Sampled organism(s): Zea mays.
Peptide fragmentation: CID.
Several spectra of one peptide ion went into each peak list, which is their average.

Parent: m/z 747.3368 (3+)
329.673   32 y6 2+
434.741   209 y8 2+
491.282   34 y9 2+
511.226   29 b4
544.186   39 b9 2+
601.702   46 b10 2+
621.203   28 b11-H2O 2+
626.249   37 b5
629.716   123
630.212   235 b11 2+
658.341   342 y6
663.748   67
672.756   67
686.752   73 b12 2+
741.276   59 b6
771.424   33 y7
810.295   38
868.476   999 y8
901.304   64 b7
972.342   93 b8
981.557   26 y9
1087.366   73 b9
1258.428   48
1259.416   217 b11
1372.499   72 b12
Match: HMIEDDC(cam)ADN(deam)GIPLPNVNSK, 99%
Modified residues: carbamidomethylation on C7 and deamidation on N10 | Elemental formula: C92H146N26O35S2 | Monoisotopic mass: 2238.9885 Da | Matched intensity: 89% | Order not fixed by the main ion series: H1-E4, P15-K20